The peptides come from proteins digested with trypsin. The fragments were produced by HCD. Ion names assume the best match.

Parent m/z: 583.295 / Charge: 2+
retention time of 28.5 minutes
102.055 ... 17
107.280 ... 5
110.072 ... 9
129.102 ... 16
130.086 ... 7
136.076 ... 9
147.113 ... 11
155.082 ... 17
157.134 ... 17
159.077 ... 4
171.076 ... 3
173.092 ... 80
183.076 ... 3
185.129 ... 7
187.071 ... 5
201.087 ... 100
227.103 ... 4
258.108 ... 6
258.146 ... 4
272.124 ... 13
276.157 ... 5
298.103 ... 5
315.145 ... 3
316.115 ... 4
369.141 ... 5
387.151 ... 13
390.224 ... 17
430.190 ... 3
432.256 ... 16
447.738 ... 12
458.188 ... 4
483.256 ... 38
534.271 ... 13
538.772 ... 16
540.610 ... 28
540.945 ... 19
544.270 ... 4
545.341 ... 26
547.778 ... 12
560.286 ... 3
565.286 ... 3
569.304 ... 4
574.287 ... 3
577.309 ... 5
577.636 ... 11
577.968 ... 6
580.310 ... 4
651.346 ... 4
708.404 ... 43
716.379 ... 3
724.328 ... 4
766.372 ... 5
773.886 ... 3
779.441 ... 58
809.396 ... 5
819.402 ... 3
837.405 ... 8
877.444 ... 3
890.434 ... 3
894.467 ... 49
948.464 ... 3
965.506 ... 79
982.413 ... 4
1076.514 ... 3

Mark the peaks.
102.055 imm E; 129.102 y1-H2O; 130.086 y1-NH3; 136.076 imm Y; 147.113 y1; 159.077 internal AD-CO; 173.092 a2; 183.076 b2-H2O; 187.071 internal AD; 201.087 b2; 258.108 internal ADA; 258.146 y2-H2O; 272.124 b3; 276.157 y2; 298.103 internal EAD-H2O; 316.115 internal EAD; 369.141 b4-H2O; 387.151 b4; 390.224 y6^2+; 430.190 a5; 432.256 y3; 447.738 y7^2+; 458.188 b5; 483.256 y8^2+; 538.772 y9-H2O^2+; 545.341 y4; 547.778 y9^2+; 574.287 precursor-H2O^2+; 708.404 y5; 779.441 y6; 877.444 y7-NH3; 890.434 b8; 894.467 y7; 965.506 y8

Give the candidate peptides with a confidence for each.
AEADAYIREK
Reliability: 0.99

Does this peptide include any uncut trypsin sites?
1 missed, following R8.

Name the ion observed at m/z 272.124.
The ion b3 accounts for m/z 272.124: the first 3 residues (AEA), charge 1+.

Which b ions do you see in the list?
b2, b3, b4, b5 and b8.